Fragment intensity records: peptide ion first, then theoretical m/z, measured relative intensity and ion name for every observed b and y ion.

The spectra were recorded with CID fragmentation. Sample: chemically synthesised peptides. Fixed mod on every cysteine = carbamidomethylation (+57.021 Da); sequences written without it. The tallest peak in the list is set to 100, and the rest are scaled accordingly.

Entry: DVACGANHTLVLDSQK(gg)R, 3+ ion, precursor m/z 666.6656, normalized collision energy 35
215.103	12	b(2)
286.140	7	b(3)
316.677	6	y(4)(2+)
374.191	6	y(5)(2+)
413.169	1	b(8)(2+)
417.257	12	y(2)
430.733	24	y(6)(2+)
446.170	6	b(4)
463.693	6	b(9)(2+)
480.267	16	y(7)(2+)
503.192	2	b(5)
520.235	31	b(10)(2+)
536.809	3	y(8)(2+)
545.315	15	y(3)
569.769	41	b(11)(2+)
574.229	3	b(6)
587.333	2	y(9)(2+)
626.311	18	b(12)(2+)
632.347	44	y(4)
655.862	4	y(10)(2+)
683.825	3	b(13)(2+)
712.884	9	y(11)(2+)
727.341	7	b(14)(2+)
747.374	65	y(5)
748.402	21	y(12)(2+)
776.913	86	y(13)(2+)
825.331	3	b(8)
856.928	47	y(14)(2+)
860.458	48	y(6)
892.447	100	y(15)(2+)
912.439	7	b(16)(2+)
926.378	2	b(9)
959.527	14	y(7)
1039.463	22	b(10)
1072.611	1	y(8)
1138.531	28	b(11)
1251.615	4	b(12)
1366.642	3	b(13)

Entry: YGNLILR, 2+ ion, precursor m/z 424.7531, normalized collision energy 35
175.119	19	y(1)
221.092	32	b(2)
257.689	1	y(4)(2+)
288.203	48	y(2)
314.711	6	y(5)(2+)
335.135	46	b(3)
401.287	100	y(3)
448.219	29	b(4)
514.371	46	y(4)
561.303	13	b(5)
628.414	61	y(5)
674.387	6	b(6)
685.436	35	y(6)

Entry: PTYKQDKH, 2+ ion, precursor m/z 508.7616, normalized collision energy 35
156.077	31	y(1)
199.108	2	b(2)
284.172	12	y(2)
431.227	19	b(7)(2+)
460.235	7	y(7)(2+)
490.266	12	b(4)
527.257	5	y(4)
618.325	2	b(5)
655.352	10	y(5)
733.352	52	b(6)
818.416	12	y(6)
861.446	100	b(7)

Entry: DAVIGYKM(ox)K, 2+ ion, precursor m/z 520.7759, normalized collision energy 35
187.071	21	b(2)
286.140	57	b(3)
294.148	8	y(2)
321.668	1	y(5)(2+)
374.205	6	b(7)(2+)
378.210	27	y(6)(2+)
399.224	10	b(4)
422.243	8	y(3)
427.744	50	y(7)(2+)
447.723	11	b(8)(2+)
456.245	10	b(5)
463.262	56	y(8)(2+)
585.307	14	y(4)
619.309	8	b(6)
642.328	100	y(5)
747.404	3	b(7)
755.412	81	y(6)
854.480	6	y(7)
894.439	16	b(8)

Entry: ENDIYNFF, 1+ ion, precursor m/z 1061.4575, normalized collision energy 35
313.155	2	y(2)
359.120	3	b(3)
427.198	4	y(3)
472.204	4	b(4)
590.261	17	y(4)
635.267	11	b(5)
703.345	5	y(5)
749.310	23	b(6)
818.372	3	y(6)
896.378	100	b(7)

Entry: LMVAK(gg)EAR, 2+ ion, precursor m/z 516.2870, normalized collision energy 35
175.119	6	y(1)
245.132	39	b(2)
246.156	20	y(2)
309.172	3	y(4)(2+)
344.200	17	b(3)
375.199	19	y(3)
394.225	74	y(6)(2+)
415.237	7	b(4)
459.745	26	y(7)(2+)
617.337	31	y(4)
657.375	12	b(5)
688.374	67	y(5)
786.418	12	b(6)
787.442	100	y(6)
857.455	9	b(7)
918.483	4	y(7)